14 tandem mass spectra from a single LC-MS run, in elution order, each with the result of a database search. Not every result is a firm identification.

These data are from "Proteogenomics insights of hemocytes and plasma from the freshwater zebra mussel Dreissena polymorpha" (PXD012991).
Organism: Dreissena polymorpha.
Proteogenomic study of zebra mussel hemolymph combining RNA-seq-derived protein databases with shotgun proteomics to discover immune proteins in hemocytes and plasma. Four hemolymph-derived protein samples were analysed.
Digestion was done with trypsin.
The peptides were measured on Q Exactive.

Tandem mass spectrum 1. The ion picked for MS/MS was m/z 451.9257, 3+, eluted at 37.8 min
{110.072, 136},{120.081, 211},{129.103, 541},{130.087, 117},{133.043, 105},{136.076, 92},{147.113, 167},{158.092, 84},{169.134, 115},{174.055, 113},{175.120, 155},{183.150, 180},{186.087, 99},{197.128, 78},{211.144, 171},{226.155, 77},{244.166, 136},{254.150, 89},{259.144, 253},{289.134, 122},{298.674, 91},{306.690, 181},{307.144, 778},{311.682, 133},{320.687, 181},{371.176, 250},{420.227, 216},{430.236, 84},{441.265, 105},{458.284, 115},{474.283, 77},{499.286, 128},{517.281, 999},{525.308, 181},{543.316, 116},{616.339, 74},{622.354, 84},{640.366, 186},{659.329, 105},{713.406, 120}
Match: LKEATPPVPLC(+57.02)K isolated at M+1, almost certain, 99%
Fragment annotation: y4+ 517.281, y2+ 307.144, y1-H2O+ 129.103, y4++ 259.144, internal PLC(+57.02) 371.176, y3+ 420.227, b6+ 640.366, b6++ 320.687, b5-H2O+ 525.308, internal PL-CO 183.150, internal PL 211.144, y1+ 147.113, b6-H2O++ 311.682, y2-H2O+ 289.134, y6+ 713.406, y1-NH3+ 130.087, b5+ 543.316, internal PV-CO 169.134, imm. C(cam) 133.043, b6-H2O+ 622.354, internal PV 197.128

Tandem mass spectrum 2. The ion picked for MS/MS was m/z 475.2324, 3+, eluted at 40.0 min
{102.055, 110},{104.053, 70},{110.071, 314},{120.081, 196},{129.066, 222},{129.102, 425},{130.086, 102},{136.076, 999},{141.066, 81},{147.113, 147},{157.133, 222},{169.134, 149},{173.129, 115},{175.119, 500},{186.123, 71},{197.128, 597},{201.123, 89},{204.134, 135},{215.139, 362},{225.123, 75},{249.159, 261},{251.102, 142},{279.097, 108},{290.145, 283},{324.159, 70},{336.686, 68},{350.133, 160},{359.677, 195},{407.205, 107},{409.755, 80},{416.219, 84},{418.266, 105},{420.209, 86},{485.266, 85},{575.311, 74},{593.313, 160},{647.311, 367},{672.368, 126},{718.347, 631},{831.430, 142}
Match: EIADYIAGGKDDR isolated at M+1, highly likely, 85%; or something unlisted, less likely, 15%
Fragment annotation: imm. Y 136.076, y7+ 718.347, y1+ 175.119, y6+ 647.311, a2+ 215.139, y2+ 290.145, internal AG 129.066, y7++ 359.677, internal ADY 350.133, internal DY-CO 251.102, y8+ 831.430, a1+ 102.055, internal DY 279.097, y8++ 416.219, b2-H2O+ 225.123, internal GK 186.123, y6++ 324.159

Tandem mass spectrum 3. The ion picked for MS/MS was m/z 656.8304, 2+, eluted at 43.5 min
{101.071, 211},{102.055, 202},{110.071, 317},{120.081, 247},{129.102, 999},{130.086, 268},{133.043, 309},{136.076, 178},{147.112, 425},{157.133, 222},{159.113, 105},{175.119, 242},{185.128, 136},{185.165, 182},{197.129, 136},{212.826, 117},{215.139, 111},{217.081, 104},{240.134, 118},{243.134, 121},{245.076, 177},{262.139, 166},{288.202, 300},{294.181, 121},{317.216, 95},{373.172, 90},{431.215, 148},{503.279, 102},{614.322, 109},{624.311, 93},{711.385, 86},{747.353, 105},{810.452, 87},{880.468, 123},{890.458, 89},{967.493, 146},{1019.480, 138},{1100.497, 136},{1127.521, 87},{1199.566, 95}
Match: LAC(+57.02)STDFQAAVK isolated at M+2, about even, 50%; or something unlisted, about even, 50%
Fragment annotation: y1-H2O+ 129.102, y1+ 147.112, imm. C(cam) 133.043, y1-NH3+ 130.086, imm. F 120.081, a2+ 157.133, imm. Q 101.071, b2+ 185.128, y3+ 317.216

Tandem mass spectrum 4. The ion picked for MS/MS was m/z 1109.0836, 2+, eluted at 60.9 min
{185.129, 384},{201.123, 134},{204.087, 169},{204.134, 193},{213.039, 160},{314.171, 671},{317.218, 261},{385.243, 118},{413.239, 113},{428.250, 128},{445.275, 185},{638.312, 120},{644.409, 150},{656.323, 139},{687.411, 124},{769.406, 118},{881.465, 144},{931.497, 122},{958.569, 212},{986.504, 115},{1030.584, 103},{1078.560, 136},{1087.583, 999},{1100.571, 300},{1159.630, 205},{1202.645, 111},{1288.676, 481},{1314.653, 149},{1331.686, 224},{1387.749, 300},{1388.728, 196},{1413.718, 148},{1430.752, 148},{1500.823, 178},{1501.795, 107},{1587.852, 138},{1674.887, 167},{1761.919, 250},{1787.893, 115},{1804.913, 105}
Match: unknown

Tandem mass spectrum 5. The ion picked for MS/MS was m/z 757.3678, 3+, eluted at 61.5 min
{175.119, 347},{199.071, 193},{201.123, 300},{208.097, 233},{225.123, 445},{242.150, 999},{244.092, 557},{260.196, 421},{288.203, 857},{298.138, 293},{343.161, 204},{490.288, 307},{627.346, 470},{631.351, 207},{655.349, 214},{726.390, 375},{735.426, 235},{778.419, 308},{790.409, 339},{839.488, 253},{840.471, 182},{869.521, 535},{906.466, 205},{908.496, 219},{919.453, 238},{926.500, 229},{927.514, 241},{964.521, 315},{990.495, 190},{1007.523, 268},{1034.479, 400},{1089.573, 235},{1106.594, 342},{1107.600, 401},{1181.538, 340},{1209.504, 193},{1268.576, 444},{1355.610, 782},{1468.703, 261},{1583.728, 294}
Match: LQESVQDLSSFDEYHTEIK isolated at M+2, almost certain, 99%
Fragment annotation: b2+ 242.150, y11+ 1355.610, internal QD 244.092, y5+ 627.346, b2-NH3+ 225.123, y10+ 1268.576, y2+ 260.196, y8+ 1034.479, y9+ 1181.538, y6+ 790.409, y4+ 490.288, internal LS 201.123, y13+ 1583.728, y12+ 1468.703, y7+ 919.453, internal VQD 343.161

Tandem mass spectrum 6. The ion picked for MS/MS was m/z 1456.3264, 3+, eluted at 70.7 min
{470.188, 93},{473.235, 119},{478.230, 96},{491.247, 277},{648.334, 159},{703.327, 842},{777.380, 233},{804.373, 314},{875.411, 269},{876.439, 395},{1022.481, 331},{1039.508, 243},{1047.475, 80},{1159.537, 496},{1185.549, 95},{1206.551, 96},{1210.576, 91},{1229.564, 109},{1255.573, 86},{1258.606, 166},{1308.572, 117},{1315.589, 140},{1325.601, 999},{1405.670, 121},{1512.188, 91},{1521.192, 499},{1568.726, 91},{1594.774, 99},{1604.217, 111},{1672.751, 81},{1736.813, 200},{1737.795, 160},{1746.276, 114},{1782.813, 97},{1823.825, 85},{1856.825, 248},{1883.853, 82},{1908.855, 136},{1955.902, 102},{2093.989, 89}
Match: KGEYGLEVYGNDPAKDGDTYTHVC(+57.02)QYFVHFATPDEQSK isolated at M+1, almost certain, 99%
Fragment annotation: b12+ 1325.601, y6+ 703.327, y26++ 1521.192, y10+ 1159.537, b8+ 876.439, y9+ 1022.481, y7+ 804.373, y4+ 491.247, y8+ 875.411, y15+ 1856.825, b9+ 1039.508, b7+ 777.380, b16+ 1736.813, y11+ 1258.606, b6+ 648.334, y22++ 1315.589, b18+ 1908.855, y12+ 1405.670, y4-H2O+ 473.235, b12-NH3+ 1308.572, b30++ 1746.276, b28++ 1604.217, y20++ 1229.564, y16+ 1955.902, b4+ 478.230, internal PDEQ 470.188, y26-H2O++ 1512.188, y13+ 1568.726, b11+ 1210.576, b23++ 1255.573, b32-NH3++ 1823.825, b29++ 1672.751

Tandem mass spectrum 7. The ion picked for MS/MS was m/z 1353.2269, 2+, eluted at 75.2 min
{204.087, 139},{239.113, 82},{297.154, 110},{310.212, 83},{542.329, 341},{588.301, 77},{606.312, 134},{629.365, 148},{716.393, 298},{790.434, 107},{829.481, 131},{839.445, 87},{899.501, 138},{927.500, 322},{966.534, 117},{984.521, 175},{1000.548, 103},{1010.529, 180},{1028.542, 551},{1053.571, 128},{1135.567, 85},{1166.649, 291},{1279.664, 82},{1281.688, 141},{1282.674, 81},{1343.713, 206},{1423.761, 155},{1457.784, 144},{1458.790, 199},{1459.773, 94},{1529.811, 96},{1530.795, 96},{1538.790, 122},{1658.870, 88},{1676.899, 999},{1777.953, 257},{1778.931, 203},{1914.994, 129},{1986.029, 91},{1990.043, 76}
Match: LTLYDIAHTPGVAADLSHISSPAQVK isolated at M+1, almost certain, 99%
Fragment annotation: y17+ 1676.899, b9+ 1028.542, y5+ 542.329, b8+ 927.500, y7+ 716.393, y11+ 1166.649, y18+ 1777.953, precursor-H2O++ 1343.713, b9-H2O+ 1010.529, y20-H2O++ 984.521, b14+ 1423.761, y6+ 629.365, b12+ 1281.688, a8+ 899.501, b5+ 606.312, y8+ 829.481, y19+ 1914.994, y10+ 1053.571, b15+ 1538.790, y9+ 966.534, internal PAQ 297.154, b7+ 790.434, a9+ 1000.548, y20+ 1986.029, y17-H2O+ 1658.870, b3-H2O+ 310.212, b25++ 1279.664, internal HT 239.113, b5-H2O+ 588.301

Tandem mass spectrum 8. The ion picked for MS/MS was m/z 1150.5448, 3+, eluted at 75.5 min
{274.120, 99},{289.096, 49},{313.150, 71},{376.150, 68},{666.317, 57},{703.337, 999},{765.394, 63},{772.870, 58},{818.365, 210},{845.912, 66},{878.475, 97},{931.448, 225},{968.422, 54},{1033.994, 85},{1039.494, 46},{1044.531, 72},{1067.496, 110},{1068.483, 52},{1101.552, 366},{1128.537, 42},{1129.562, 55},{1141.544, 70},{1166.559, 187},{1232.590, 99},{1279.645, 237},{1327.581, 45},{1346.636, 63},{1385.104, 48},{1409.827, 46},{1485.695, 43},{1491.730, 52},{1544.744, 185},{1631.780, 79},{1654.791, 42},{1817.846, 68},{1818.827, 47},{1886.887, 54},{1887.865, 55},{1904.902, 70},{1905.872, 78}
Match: IC(+57.02)QPSSGTHVVLPDYYSPTNMGLLDPATSDGR isolated at M+1, almost certain, 99%
Fragment annotation: y7+ 703.337, y11+ 1101.552, b12+ 1279.645, y9+ 931.448, y8+ 818.365, b11+ 1166.559, y15+ 1544.744, b10+ 1067.496, b2+ 274.120, y12+ 1232.590, y16+ 1631.780, y10+ 1044.531, internal QPS 313.150, b17+ 1904.902, internal PDY 376.150, b16+ 1817.846, y13+ 1346.636, y15++ 772.870, b17-NH3+ 1887.865, b9+ 968.422, b17-H2O+ 1886.887, b14+ 1491.730, internal C(+57.02)Q 289.096, a10+ 1039.494, b15+ 1654.791

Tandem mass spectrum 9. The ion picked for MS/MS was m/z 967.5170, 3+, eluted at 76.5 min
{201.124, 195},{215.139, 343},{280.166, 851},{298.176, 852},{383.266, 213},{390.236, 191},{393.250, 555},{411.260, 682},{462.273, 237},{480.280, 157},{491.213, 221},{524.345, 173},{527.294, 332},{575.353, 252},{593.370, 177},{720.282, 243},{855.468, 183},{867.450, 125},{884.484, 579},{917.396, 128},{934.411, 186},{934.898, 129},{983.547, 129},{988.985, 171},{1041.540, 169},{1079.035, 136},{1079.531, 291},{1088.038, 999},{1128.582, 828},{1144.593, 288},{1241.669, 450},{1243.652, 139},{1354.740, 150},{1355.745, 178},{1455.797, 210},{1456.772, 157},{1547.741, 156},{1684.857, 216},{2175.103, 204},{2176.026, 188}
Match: SLPVTIIPTYENDTLISWNTLHKDK isolated at M+2, almost certain, 99%
Fragment annotation: y18++ 1088.038, b3+ 298.176, b3-H2O+ 280.166, y9+ 1128.582, internal LPVT 411.260, y10+ 1241.669, internal TI 215.139, y4+ 527.294, y18-NH3++ 1079.531, y19++ 1144.593, internal PTYEND 720.282, internal PTYE 491.213, y14+ 1684.857, y12+ 1455.797, y18+ 2175.103, b2+ 201.124, y3+ 390.236, y7+ 855.468, y11+ iso1 1355.745, b6-H2O+ 593.370, internal PVTII 524.345, y16++ 988.985, y8+ 1041.540, b5-H2O+ 480.280, y11+ 1354.740, y18-H2O++ 1079.035

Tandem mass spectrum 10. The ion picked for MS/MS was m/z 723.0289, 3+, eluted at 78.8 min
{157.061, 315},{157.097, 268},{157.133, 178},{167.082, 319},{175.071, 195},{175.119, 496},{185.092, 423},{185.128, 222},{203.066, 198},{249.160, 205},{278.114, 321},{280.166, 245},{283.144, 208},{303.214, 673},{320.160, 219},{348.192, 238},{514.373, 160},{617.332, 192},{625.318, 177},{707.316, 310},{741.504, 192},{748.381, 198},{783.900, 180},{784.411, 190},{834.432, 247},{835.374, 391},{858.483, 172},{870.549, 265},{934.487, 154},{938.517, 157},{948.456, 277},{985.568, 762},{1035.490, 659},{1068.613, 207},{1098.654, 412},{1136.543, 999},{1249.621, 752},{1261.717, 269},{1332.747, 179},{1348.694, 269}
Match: SDPSLTAFVLTSLQEC(+71.04)TQR, more likely than not, 70%; or something unlisted, less likely, 30%
Fragment annotation: y9+ 1136.543, y10+ 1249.621, y8+ 1035.490, y1+ 175.119, internal PS 185.092, y6+ 835.374, internal PS-H2O 167.082, y5+ 707.316, y7+ 948.456, y11+ 1348.694, internal PS-CO 157.097, y14++ 834.432, internal TAF 320.160, b2+ 203.066, y12++ 748.381, a2+ 175.071, internal PSLTAF 617.332, y13++ 783.900, y10++ 625.318, y16++ 934.487

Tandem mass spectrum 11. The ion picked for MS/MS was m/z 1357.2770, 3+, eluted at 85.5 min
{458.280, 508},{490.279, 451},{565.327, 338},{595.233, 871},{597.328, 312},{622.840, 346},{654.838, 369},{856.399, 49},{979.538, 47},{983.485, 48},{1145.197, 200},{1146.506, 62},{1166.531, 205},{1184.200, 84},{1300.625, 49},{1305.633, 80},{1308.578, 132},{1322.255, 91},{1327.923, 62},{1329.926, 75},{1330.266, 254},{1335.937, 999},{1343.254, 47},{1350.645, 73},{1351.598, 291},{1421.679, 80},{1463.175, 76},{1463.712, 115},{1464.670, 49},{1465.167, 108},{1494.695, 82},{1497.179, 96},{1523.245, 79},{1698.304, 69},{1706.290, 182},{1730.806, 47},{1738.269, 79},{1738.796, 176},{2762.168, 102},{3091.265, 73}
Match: NLTEDGPFWPEVGSGIC(+57.02)C(+57.02)GIFGSSGDDVDRLGFAM(+15.99)LR with a sodium ion in place of a proton (+21.982 Da) (unlocalised), about even, 40%; or something unlisted, about even, 60%
Fragment annotation: precursor-CH4SO+++ 1335.937, b5+ 595.233, y8-CH4SO++ 458.280, y8++ 490.279, y11++ 654.838, y11-CH4SO++ 622.840, y10-CH4SO++ 565.327, y10++ 597.328, precursor-NH3+++ 1351.598, y21-NH3++ 1166.531, y32-CH4SO++ 1706.290, y13-NH3+ 1463.712, b26+ 2762.168, y28++ 1494.695, y32++ 1738.269, b29+ 3091.265, y16++ 856.399, b13+ 1464.670, y8+ 979.538

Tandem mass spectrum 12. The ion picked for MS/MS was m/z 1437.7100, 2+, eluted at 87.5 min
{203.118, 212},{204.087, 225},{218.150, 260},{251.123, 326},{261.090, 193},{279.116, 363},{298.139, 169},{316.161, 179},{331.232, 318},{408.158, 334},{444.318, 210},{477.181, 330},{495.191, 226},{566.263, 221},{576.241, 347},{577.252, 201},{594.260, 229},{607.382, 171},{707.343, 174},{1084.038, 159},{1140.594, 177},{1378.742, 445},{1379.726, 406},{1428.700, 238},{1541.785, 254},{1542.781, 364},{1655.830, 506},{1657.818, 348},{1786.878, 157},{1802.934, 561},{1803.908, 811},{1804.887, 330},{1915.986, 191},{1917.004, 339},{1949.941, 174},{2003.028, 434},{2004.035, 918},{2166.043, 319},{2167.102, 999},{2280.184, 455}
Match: FMESVIYSLFN(+0.98)YGSNVREEYLLAK isolated at M+1, about even, 50%; or FMESVIYSLFNYGSN(+0.98)VREEYLLAK isolated at M+1, less likely, 35%
Fragment annotation for the first candidate: y18+ 2167.102, y17+ 2004.035, y15+ 1803.908, y19+ 2280.184, y12+ 1378.742, y13+ iso1 1542.781, b2+ 279.116, b5-H2O+ 576.241, y16+ 1917.004, b3+ 408.158, b4-H2O+ 477.181, a2+ 251.123, y3+ 331.232, y2+ 218.150, y13+ 1541.785, precursor-NH3++ 1428.700, b5+ 594.260, b4+ 495.191, a5+ 566.263, y4+ 444.318, internal ME 261.090, y19++ 1140.594, b6+ 707.343, y5+ 607.382, y18++ 1084.038, y15-NH3+ 1786.878

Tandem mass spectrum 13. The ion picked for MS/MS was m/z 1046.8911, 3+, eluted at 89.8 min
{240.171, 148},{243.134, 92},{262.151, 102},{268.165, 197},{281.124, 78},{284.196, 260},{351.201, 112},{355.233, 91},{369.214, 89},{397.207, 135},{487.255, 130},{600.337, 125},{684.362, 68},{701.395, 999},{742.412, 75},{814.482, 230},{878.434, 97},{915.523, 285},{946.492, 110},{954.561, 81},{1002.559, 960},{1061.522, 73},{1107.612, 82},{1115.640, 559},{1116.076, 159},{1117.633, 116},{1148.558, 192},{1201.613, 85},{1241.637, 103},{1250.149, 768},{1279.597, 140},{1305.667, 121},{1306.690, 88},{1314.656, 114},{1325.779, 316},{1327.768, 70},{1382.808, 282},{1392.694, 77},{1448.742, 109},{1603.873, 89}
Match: LVAAPLFELYDNSTGYGPIISTLPQTLSR isolated at M+2, more likely than not, 70%; or LVAAPLFELYDN(+0.98)STGYGPIISTLPQTLSR isolated at M+1, less likely, 20%
Either deamidation, or the instrument picked a heavier isotope.
Fragment annotation for the first candidate: y6+ 701.395, y9+ 1002.559, y10+ 1115.640, y12+ 1325.779, y8+ 915.523, y13+ 1382.808, b3+ 284.196, y7+ 814.482, internal GPI 268.165, internal PLFE 487.255, internal PLFEL 600.337, b10+ 1117.633, y6++ 351.201, y2+ 262.151, internal EL 243.134, b4+ 355.233, b9+ 954.561, y6-NH3+ 684.362

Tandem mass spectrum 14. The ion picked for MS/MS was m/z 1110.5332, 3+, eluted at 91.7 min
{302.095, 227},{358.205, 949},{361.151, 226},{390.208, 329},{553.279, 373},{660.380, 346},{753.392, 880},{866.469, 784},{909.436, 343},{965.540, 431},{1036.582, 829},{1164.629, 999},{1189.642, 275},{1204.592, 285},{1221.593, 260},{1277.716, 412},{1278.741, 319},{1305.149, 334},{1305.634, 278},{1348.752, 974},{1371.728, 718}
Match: MTQIMFETFNC(+57.02)PAM(+15.99)YVAIQAVLSLYASGR isolated at M+1, about even, 45%; or MTQIM(+15.99)FETFNC(+57.02)PAMYVAIQAVLSLYASGR isolated at M+1, less likely, 30%; or MTQIM(+15.99)FETFN(+0.98)C(+57.02)PAMYVAIQAVLSLYASGR, less likely, 5%; or something unlisted, less likely, 20%
Fragment annotation for the first candidate: y11+ 1164.629, y13+ 1348.752, y7+ 753.392, y10+ 1036.582, y8+ 866.469, y9+ 965.540, y12+ 1277.716, y5+ 553.279, y4+ 390.208, b3+ 361.151